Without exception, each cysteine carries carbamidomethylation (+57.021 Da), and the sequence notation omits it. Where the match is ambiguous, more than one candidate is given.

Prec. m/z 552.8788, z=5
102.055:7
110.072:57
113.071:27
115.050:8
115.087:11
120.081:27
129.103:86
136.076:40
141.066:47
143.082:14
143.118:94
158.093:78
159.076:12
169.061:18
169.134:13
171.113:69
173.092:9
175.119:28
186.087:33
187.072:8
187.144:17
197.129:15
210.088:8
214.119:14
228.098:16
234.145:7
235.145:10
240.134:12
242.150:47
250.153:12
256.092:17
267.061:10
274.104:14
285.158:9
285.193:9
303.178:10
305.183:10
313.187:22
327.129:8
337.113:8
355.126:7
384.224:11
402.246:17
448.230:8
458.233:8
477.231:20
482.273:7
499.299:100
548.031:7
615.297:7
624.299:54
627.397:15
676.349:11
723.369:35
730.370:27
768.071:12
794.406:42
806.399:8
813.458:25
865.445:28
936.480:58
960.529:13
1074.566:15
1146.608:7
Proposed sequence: NADGTIYQRPFGGHTANFGEKPVQR
Conf.: high, 90%
Mods: none; Formula: C121H182N38O37; Calculated mass: 2759.3528 Da; Backbone bonds with an ion: 11 of 24; Protein match: Succinate dehydrogenase flavoprotein subunit (sdhA, A0ABR4RIV5); Residues: 114-138; Species: Bordetella bronchiseptica; Observed mass: 2759.358 Da
Assignments:
499.299	y4
158.093	a2
110.072	immonium H
136.076	immonium Y
186.087	b2
175.119	y1
730.370	y19(3+)
120.081	immonium F
813.458	y7
169.061	b2-NH3
402.246	y3
256.092	internal DGT-H2O
627.397	y5
1074.566	y9
274.104	internal DGT
960.529	y8
768.071	y20(3+)
250.153	y4(2+)
303.178	y2
448.230	internal YQR
482.273	y4-NH3
102.055	immonium E
Another precursor seems to contribute: AVAAAVFGDASK, charge 2, m/z 553.80; its peaks: b2 171.113, y2 234.145, b3 242.150, y3 305.183, b4 313.187, b5 384.224, y5 477.231, y6 624.299, y7 723.369, y8 794.406, y9 865.445, y10 936.480

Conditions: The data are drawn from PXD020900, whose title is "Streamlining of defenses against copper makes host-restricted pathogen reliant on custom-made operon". The sample originates from Bordetella bronchiseptica. Experimental condition: material: cells; medium: Stainer-Scholte medium. The peptides come from proteins digested with trypsin. Data acquired on Q Exactive.